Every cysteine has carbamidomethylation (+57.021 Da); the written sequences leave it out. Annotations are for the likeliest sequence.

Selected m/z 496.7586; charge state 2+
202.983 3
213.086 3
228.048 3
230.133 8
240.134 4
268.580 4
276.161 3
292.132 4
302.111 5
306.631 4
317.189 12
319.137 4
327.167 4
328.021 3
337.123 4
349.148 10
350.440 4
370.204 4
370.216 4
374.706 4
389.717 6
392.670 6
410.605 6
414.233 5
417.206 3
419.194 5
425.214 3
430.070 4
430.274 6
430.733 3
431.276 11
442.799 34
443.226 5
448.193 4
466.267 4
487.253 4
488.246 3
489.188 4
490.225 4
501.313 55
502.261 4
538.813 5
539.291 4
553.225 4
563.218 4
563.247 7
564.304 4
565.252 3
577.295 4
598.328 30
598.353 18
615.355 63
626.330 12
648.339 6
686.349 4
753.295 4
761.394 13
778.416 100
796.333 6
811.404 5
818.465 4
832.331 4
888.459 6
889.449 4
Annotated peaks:
317.189	y3+ +AAR
430.274	y4+ +I
501.313	y5+ +A
615.355	y6+ +N
778.416	y7+ +Y
389.717	y7++
563.247	b5+
598.328	y6-NH3+
761.394	y7-NH3+
430.733	y8-NH3++
488.246	precursor-NH3++
349.148	internal YNA
370.204	internal NAIA
What it could be:
- DVYNAIAAR | very high
Formula: C43H69N13O14 | Calculated mass: 991.5087 Da | Error: -6.1 ppm | Source protein: GntR-family transcriptional regulator (CCNA_00824, A0A0H3C5M5) | Protein's organism: Caulobacter vibrioides | Observed mass: 991.503 Da | Specificity: one end was not made by the enzyme | Residues the ladder does not order: D1-V2, A7-R9

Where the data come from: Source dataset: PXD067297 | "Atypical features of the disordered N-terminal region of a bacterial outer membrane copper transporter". The biological source of the sample is Caulobacter vibrioides NA1000. Sample conditions: strain: NA1000; medium: PYE. Protease used: trypsin. Instrument of acquisition: timsTOF Pro.